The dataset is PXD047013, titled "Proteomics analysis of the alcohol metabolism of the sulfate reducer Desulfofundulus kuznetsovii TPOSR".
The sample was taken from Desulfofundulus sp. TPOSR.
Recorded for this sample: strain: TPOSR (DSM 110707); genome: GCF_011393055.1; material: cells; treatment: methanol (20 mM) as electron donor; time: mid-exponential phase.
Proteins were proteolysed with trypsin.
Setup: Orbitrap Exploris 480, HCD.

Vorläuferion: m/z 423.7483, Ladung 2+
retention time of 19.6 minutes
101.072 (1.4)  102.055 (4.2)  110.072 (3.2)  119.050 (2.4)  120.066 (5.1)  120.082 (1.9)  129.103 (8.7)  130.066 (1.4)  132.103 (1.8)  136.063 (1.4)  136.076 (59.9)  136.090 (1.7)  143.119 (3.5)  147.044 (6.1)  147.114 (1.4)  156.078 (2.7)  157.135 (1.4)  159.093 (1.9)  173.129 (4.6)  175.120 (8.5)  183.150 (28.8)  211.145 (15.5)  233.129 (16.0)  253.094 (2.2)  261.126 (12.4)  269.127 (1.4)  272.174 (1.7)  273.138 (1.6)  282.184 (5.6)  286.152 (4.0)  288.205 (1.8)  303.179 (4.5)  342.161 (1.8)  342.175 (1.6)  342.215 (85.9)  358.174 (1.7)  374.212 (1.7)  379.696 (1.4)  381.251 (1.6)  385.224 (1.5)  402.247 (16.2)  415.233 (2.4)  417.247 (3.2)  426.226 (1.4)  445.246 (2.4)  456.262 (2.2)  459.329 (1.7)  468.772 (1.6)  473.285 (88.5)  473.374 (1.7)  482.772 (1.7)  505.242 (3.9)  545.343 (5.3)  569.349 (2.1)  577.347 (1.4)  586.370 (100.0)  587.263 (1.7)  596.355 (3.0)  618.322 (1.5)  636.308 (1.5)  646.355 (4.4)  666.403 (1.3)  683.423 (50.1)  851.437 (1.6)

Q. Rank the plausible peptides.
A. YPLAVQR
P(correct): 0.99

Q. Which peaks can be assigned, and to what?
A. immonium Q = 101.072; immonium Y = 136.076; y1 = 175.120; PL-CO internal = 183.150; PL internal = 211.145; a2 = 233.129; b2 = 261.126; PLA internal = 282.184; y2-NH3 = 286.152; y2 = 303.179; y6 2+ = 342.215; b3 = 374.212; PLAV internal = 381.251; y3-NH3 = 385.224; y3 = 402.247; p-NH3 2+ = 415.233; b4 = 445.246; y4-NH3 = 456.262; y4 = 473.285; y5-NH3 = 569.349; y5 = 586.370; y6-NH3 = 666.403; y6 = 683.423